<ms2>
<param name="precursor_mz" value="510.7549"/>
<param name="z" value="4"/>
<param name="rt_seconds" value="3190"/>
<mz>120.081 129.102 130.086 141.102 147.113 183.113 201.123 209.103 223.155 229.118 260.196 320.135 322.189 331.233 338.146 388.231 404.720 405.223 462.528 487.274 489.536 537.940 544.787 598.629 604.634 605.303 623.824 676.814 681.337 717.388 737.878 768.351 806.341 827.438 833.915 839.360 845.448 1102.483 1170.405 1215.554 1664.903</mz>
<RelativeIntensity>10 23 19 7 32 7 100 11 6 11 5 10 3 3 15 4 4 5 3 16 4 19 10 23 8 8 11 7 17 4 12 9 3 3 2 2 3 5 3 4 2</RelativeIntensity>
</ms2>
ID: DLEAHIDSAN[Deamidated]KNRDEAIK
Estimated confidence: very high, 98%
PTMs: deamidation on N10; Molecular formula: C84H138N26O33; Monoisotopic mass: 2038.9920 Da; Mass error: -0.7 ppm; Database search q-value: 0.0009; From protein: Myosin-9 (MYH9, P35579); Protein's organism: Homo sapiens; Neutral mass: 2038.990 Da; Order not fixed by the main ion series: D1-L2, E3-A4, S8-A9, N12-E15
Ion assignments: 147.113 = y1, 260.196 = y2, 331.233 = y3, 845.448 = y7, 487.274 = y8^2, 544.787 = y9^2, 623.824 = y11^2, 681.337 = y12^2, 737.878 = y13^2, 537.940 = y14^3, 604.634 = y16^3, 229.118 = b2, 129.102 = y1-H2O, 130.086 = y1-NH3, 827.438 = y7-H2O, 201.123 = a2, 209.103 = int. AH, 320.135 = int. EAH-H2O, 322.189 = int. AHI, 338.146 = int. EAH

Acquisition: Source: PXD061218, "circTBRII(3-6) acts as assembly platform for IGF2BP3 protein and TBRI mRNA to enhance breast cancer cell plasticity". The sample analysed here came from Homo sapiens. Sample conditions: strain: MDA-MB-231; material: cell lysate; extract: RNA pull-down with biotinylated antisense probe, on-bead tryptic digest. Digestion of the proteins employed trypsin. Spectra were recorded on Orbitrap Exploris 480 using HCD fragmentation.